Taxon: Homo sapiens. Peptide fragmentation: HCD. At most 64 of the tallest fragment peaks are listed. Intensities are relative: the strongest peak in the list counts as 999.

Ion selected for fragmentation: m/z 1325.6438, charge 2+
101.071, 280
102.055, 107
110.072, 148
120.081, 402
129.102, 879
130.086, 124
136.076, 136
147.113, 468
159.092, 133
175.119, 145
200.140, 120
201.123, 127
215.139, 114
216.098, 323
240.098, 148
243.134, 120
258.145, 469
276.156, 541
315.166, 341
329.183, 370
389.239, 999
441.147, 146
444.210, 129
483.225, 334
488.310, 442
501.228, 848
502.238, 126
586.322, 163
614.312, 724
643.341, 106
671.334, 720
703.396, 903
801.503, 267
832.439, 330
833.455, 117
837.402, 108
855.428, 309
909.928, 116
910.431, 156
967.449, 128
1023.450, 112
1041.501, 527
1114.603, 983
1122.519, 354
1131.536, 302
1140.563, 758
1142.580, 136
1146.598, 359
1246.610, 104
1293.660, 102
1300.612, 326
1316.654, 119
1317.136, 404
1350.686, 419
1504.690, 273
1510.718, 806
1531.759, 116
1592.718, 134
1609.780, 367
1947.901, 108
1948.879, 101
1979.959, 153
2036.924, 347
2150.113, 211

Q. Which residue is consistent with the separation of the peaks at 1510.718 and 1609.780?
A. Measured gap 99.062 versus residue mass 99.068: a match to valine (V).

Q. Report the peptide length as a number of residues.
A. It has 24 residues.

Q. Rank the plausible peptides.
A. KAEGDLGPSWVC(cam)GFSNLESQVLEK 99%

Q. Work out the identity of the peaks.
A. immonium Q = 101.071; immonium E = 102.055; immonium F = 120.081; y1-H2O = 129.102; y1-NH3 = 130.086; y1 = 147.113; immonium W = 159.092; b2 = 200.140; internal LE-CO = 215.139; internal SQ = 216.098; internal LE = 243.134; y2-H2O = 258.145; y2 = 276.156; internal SNL = 315.166; b3 = 329.183; y3 = 389.239; internal SNLE = 444.210; b5-H2O = 483.225; y4 = 488.310; b5 = 501.228; a6 = 586.322; b6 = 614.312; a7 = 643.341; b7 = 671.334; y6 = 703.396; y7 = 832.439; b9-H2O = 837.402; b9 = 855.428; b17 2+ = 909.928; b17 2+ iso1 = 910.431; b10 = 1041.501; b21-H2O 2+ = 1122.519; b21 2+ = 1131.536; b11 = 1140.563; y10 = 1146.598; y11 = 1293.660; b12 = 1300.612; precursor-H2O 2+ = 1316.654; precursor-NH3 2+ = 1317.136; y12 = 1350.686; b14 = 1504.690; y13 = 1510.718; y14 = 1609.780; b18 = 1947.901; y17 = 1979.959

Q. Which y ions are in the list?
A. y1, y2, y3, y4, y6, y7, y10, y11, y12, y13, y14 and y17.

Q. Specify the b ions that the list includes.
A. b2, b3, b5, b6, b7, b9, b10, b11, b12, b14, b17, b18 and b21.

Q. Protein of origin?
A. Tubulin-specific chaperone C (TBCC, Q15814), residues 173 to 196.

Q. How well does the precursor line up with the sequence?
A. Theoretical m/z 1325.6445; mass error -0.5 ppm.